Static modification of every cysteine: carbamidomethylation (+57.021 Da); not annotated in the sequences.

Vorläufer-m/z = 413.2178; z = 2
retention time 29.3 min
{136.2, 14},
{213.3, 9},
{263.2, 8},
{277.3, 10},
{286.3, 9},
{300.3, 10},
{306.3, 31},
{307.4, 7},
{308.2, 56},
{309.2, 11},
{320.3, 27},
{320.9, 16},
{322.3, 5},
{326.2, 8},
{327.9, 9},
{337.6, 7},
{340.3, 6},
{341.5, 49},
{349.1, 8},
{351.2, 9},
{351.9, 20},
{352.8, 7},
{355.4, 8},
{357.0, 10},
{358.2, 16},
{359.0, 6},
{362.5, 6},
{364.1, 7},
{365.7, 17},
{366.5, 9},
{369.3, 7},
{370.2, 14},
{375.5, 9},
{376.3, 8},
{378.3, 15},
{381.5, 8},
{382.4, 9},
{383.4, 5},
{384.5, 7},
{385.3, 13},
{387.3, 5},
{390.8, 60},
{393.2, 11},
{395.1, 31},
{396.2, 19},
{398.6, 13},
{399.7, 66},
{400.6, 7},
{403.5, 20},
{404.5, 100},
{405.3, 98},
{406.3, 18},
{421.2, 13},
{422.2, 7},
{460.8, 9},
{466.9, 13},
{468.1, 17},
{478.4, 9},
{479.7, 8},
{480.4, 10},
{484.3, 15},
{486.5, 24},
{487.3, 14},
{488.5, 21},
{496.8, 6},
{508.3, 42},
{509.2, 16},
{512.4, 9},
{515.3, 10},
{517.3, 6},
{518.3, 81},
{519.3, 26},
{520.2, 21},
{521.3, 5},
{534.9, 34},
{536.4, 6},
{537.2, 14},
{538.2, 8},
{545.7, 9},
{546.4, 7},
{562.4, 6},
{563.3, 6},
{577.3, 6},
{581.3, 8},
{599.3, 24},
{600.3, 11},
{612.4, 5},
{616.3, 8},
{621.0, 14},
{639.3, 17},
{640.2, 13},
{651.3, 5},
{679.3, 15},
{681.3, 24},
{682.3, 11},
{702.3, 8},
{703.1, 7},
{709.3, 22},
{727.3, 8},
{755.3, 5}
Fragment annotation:
306.3: y2 +MR
518.3: y4 +LV
681.3: y5 +Y
341.5: y5++
308.2: b3 +SGY
421.2: b4 +L
651.3: b6 +VM
387.3: y3-H2O
404.5: parent-H2O++
136.2: imm Y
519.3: y4 iso1
682.3: y5 iso1
Peptide call: SGYLVMR, probability 99%
Mods: none
Molecular formula: C36H60N10O10S
Calculated mass: 824.4215 Da
Error: -0.5 ppm
Backbone bonds with an ion: 5 of 6
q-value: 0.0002
Neutral mass: 824.421 Da
Residues whose order the peaks leave open: S1-G2

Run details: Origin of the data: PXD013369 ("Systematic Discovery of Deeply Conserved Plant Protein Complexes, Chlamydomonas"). Organism: Chlamydomonas reinhardtii. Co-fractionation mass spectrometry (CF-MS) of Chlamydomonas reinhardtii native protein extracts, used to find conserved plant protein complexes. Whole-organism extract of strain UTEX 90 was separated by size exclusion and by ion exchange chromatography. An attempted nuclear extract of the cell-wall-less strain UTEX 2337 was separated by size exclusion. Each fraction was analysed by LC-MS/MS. Conditions of this sample: run type: fraction series; material: whole cells; fraction: 50. The peptides come from proteins digested with trypsin. The experiment used CID for fragmentation. MS2 resolution: low (0.5 m/z tolerance).